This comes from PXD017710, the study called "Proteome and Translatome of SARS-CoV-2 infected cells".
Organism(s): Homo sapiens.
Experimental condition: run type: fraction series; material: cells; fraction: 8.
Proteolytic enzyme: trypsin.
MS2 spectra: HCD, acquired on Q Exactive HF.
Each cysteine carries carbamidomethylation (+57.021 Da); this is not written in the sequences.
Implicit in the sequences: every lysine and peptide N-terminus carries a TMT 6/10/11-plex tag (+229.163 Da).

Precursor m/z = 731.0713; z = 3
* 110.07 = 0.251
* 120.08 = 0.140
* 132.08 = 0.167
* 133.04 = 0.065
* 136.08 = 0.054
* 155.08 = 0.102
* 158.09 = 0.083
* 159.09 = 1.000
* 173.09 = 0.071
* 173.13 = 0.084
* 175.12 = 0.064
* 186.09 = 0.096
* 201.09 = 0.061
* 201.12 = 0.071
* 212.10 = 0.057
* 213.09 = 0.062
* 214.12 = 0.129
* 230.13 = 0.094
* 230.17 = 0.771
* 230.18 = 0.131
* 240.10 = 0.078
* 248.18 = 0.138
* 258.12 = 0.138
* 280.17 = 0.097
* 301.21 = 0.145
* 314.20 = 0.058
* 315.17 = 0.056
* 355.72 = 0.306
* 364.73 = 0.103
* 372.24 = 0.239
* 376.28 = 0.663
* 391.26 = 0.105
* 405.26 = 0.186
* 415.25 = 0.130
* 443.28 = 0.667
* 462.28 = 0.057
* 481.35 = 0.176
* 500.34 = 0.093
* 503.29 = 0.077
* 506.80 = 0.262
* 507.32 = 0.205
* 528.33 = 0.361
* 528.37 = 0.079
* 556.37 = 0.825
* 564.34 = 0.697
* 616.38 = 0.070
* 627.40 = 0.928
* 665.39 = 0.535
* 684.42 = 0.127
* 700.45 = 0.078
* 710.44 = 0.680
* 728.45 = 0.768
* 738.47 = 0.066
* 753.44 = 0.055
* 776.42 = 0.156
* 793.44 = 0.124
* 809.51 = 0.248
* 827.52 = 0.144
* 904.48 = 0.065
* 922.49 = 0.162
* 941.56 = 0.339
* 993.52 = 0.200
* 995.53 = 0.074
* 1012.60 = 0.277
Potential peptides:
* AAALATVNAWAEQTGMK, very strong
PTMs: only the fixed ones; Mass error: +2.2 ppm; Explained intensity: 75%; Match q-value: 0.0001; Species: Homo sapiens; Neutral mass: 2190.192 Da; Order not shown by the fragments: none
Labelled peaks:
ion	m/z
AT-H2O internal	155.08
NA-CO internal	158.09
immonium W	159.09
AT internal	173.09
TV-CO internal	173.13
NA internal	186.09
AE internal	201.09
TV internal	201.12
VN internal	214.12
AW-CO internal	230.13
tag ion	230.17
AW internal	258.12
b1	301.21
TVN internal	315.17
b2	372.24
y1	376.28
b3	443.28
y2	507.32
a4	528.37
b4	556.37
y3	564.34
b5	627.40
y4	665.39
a6	700.45
b6-H2O	710.44
b6	728.45
y5-NH3	776.42
y5	793.44
b7-H2O	809.51
b7	827.52
y6-H2O	904.48
y6	922.49
b8	941.56
y7	993.52
b9	1012.60